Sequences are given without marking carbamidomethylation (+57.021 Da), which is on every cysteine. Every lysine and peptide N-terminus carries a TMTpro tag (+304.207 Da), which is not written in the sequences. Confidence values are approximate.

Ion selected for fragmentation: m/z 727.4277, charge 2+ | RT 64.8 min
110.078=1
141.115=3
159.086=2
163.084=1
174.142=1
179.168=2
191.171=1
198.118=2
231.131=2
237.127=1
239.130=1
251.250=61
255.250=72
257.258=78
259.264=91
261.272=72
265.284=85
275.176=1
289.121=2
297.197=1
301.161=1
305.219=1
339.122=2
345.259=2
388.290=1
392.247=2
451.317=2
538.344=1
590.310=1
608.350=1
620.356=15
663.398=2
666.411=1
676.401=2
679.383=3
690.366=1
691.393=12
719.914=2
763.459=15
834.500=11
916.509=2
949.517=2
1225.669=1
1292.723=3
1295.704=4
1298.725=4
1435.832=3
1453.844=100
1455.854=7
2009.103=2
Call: SIDAPQSK
P(correct): 90%
Calculated monoisotopic mass: 1452.8433 Da
Error: -1.7 ppm
Share of listed intensity explained: 24%
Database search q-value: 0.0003
Order taken from the database: none
Annotated peaks: 392.247: b1; 451.317: y1; 538.344: y2; 620.356: b3; 663.398: a4; 666.411: y3; 691.393: b4; 763.459: y4; 834.500: y5; 916.509: b6; 949.517: y6; 1453.844: p

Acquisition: Sample origin: Cricetulus griseus. Conditions of this sample: run type: fraction series; strain: CHO-K1 GS; material: cells; extract: tryptic peptides, high pH reversed-phase fraction; fraction: fraction 3. The enzyme used for digestion was trypsin. Measurements were performed with timsTOF Pro as the instrument.